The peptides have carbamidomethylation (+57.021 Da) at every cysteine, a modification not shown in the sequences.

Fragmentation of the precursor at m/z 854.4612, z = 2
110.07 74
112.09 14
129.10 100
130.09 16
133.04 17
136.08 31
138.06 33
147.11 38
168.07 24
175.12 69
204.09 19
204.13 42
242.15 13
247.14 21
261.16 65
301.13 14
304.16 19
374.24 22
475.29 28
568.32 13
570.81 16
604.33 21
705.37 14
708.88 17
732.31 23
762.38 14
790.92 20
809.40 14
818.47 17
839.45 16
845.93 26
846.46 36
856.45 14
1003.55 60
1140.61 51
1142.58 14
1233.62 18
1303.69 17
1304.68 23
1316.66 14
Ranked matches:
1) KYLYHGQTLETLGGK	very high
Modified residues: none
Chemical formula: C78H122N20O23
Calculated mass: 1706.8992 Da
Mass error: +5.1 ppm
Intensity explained: 62%
Taxon: Homo sapiens
Neutral mass: 1706.908 Da
Cleavage: one end was not made by the enzyme
Peak identities:
* 110.07 = immonium H
* 129.10 = y1-H2O
* 130.09 = y1-NH3
* 136.08 = immonium Y
* 147.11 = y1
* 204.13 = y2
* 261.16 = y3
* 301.13 = internal-YH
* 374.24 = y4
* 475.29 = y5
* 568.32 = b4
* 570.81 = y11²⁺
* 604.33 = y6
* 705.37 = b5
* 708.88 = y13²⁺
* 818.47 = y8
* 1003.55 = y10
* 1140.61 = y11
* 1233.62 = b10
* 1303.69 = y12
* 1316.66 = b11-H2O

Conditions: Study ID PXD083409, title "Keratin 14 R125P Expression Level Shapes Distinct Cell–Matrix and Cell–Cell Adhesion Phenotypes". The sample analysed here came from Homo sapiens. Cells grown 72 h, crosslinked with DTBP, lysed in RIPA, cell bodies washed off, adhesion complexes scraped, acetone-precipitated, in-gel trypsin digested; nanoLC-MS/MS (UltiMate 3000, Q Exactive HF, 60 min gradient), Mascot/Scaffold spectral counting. Sample details: material: integrin adhesion complexes from keratinocytes; time: 72 h culture; extract: DTBP-crosslinked integrin adhesion complex isolation, in-gel trypsin digestion. Digestion protease: trypsin. The spectra were recorded on Q Exactive HF.